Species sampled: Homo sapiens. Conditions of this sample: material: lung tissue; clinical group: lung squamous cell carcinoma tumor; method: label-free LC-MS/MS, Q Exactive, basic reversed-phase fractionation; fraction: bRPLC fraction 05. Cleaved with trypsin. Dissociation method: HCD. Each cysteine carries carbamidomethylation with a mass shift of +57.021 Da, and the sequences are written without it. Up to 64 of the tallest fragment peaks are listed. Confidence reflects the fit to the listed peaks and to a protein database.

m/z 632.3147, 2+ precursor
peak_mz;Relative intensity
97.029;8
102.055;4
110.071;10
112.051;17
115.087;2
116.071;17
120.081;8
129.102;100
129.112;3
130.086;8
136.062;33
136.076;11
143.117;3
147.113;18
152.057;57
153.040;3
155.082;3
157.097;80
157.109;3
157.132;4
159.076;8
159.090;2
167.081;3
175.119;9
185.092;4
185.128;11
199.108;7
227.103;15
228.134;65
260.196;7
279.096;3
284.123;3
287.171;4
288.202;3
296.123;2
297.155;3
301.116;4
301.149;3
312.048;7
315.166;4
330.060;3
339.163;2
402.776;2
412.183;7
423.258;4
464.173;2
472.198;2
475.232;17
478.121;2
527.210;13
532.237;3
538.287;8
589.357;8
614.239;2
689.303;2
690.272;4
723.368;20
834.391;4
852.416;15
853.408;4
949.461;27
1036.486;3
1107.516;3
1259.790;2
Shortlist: {"[Carbamyl]-IASPEGQDYLK": "99%"}
PTMs: carbamylation on the N-terminus; Formula: C55H86N14O20; Mass error: +0.4 ppm; Share of listed intensity explained: 67%; Cleavages seen: 9 of 10; Protein match: RNA-splicing ligase RtcB homolog (RTCB, Q9Y3I0); Position in protein: 298-308; Species: Homo sapiens; Measured neutral mass: 1262.615 Da
Fragment assignments:
y1	147.11
y2	260.20
y3	423.26
y4	538.29
y6	723.37
y7	852.42
y8	949.46
y8++	475.23
y9	1036.49
y10	1107.52
b1	157.10
b2	228.13
b3	315.17
y1-NH3	130.09
y7-H2O	834.39
b3-H2O	297.16
a1	129.10
a3	287.17
internal-AS	159.08
internal-SP-H2O	167.08
internal-SP	185.09
internal-PE-CO	199.11
internal-PE	227.10
internal-DY	279.10
internal-PEG	284.12
internal-GQD	301.12
internal-PEGQ	412.18
internal-GQDY	464.17
internal-PEGQD	527.21
internal-PEGQDY	690.27
immonium E	102.06
immonium Y	136.08